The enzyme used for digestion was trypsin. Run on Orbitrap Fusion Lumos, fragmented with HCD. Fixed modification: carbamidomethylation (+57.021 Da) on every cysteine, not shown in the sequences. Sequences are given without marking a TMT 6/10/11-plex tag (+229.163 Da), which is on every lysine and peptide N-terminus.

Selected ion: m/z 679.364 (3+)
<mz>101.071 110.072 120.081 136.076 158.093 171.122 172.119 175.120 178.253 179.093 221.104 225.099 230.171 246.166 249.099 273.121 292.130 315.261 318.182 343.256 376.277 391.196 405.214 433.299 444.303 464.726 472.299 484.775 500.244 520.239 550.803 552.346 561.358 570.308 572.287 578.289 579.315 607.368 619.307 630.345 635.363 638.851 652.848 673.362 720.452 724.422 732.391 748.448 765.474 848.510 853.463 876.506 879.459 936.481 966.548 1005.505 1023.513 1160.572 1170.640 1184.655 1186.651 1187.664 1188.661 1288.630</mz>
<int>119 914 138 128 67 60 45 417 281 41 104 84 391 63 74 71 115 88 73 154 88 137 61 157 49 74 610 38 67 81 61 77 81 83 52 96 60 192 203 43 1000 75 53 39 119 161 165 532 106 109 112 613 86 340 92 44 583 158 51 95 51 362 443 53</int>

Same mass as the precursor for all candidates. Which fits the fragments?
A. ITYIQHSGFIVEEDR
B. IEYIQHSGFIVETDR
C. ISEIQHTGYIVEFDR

Answer: B

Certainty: very high, 99%
Assignments:
  175.120 y1
  391.196 y3
  520.239 y4
  619.307 y5
  732.391 y6
  879.459 y7
  936.481 y8
  1023.513 y9
  1160.572 y10
  1288.630 y11
  343.256 b1
  472.299 b2
  635.363 b3
  748.448 b4
  876.506 b5
  550.803 b7 2+
  579.315 b8 2+
  652.848 b9 2+
  158.093 y1-NH3
  273.121 y2-NH3
  1005.505 y9-H2O
  570.308 b8-H2O 2+
  315.261 a1
  444.303 a2
  607.368 a3
  720.452 a4
  848.510 a5
  673.362 precursor-H2O 3+
  225.099 HS internal
  292.130 SGF internal
  318.182 GFI internal
  405.214 YIQ internal
  101.071 imm. Q
  110.072 imm. H
  120.081 imm. F
  136.076 imm. Y
  230.171 intact tag